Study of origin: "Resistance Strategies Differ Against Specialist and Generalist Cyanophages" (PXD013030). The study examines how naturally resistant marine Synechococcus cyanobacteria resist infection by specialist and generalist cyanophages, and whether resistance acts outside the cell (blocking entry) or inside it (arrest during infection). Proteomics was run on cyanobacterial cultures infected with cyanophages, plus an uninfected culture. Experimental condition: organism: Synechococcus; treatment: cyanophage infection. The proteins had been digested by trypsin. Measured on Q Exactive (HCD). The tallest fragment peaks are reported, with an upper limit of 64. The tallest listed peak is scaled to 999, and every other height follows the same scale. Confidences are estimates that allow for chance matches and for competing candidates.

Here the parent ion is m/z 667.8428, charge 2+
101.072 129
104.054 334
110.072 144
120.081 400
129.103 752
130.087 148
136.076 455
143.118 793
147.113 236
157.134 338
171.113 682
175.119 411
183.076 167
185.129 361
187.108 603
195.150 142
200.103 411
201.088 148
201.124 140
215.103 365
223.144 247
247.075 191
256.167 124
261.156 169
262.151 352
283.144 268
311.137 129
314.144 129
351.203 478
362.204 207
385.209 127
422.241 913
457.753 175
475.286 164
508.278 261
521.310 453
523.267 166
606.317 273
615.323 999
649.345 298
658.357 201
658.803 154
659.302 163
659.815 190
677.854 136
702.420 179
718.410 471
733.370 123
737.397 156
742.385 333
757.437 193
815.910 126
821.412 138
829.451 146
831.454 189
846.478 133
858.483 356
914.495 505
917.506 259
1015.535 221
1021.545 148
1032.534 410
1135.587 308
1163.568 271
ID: AQNYTVNLQAGR (0.90)
PTMs: none | Molecular formula: C56H91N19O19 | Calculated monoisotopic mass: 1333.6739 Da | Precursor error: -2.1 ppm | Matched intensity: 15% | Order taken from the database: A1-Q2, N7-G11
Peak annotations:
mz,ion
101.072,immonium Q
136.076,immonium Y
175.119,y1
183.076,b2-NH3
200.103,b2
314.144,b3
658.357,y6
757.437,y7
858.483,y8
1021.545,y9
1135.587,y10
Probable co-eluting peptide: AVMDAQGSVLTNK (2+, m/z 667.34): y1 147.113, b2 171.113, y2 261.156, y3 362.204, y4 475.286, y7 718.410, y9 917.506, y10 1032.534, y11 1163.568